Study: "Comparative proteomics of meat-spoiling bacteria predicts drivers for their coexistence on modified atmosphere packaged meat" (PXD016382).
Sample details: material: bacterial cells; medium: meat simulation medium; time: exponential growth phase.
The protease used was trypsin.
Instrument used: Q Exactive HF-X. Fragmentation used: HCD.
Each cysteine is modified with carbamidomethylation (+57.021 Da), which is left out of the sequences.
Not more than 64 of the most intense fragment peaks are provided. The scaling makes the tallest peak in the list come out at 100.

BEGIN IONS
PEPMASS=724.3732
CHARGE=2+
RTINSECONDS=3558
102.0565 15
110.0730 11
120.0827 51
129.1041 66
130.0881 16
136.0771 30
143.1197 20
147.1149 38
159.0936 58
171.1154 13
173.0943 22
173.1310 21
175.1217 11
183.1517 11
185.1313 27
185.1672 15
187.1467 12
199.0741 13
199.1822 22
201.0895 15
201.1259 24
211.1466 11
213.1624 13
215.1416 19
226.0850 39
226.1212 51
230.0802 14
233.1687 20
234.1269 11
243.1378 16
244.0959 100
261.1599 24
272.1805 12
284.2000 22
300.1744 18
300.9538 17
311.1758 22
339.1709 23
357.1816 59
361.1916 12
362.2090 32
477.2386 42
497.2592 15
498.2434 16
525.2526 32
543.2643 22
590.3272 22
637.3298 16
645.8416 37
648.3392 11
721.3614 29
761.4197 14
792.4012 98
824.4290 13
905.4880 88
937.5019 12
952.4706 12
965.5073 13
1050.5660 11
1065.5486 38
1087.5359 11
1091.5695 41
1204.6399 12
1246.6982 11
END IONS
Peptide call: ENLWIAMIDTNK (confidence 0.99)
Modified residues: none | Formula: C64H102N16O20S | Calculated mass: 1446.7177 Da | Share of listed intensity explained: 54% | Bonds covered: 10 of 11 | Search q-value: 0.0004 | Source protein: Metallophosphoesterase (RAK27_06475, A0AAW9JRR0) | Species: Carnobacterium maltaromaticum | Neutral mass: 1446.732 Da
Assignments: a1 = 102.0565 | y1-H2O = 129.1041 | y1-NH3 = 130.0881 | y1 = 147.1149 | imm. W = 159.0936 | internal IA = 185.1313 | b2-H2O = 226.0850 | b2 = 244.0959 | y2 = 261.1599 | internal LW-CO = 272.1805 | internal LW = 300.1744 | b3-H2O = 339.1709 | b3 = 357.1816 | y3 = 362.2090 | y4 = 477.2386 | b4-H2O = 525.2526 | b4 = 543.2643 | y5 = 590.3272 | y6 = 721.3614 | y7 = 792.4012 | y8 = 905.4880 | y9 = 1091.5695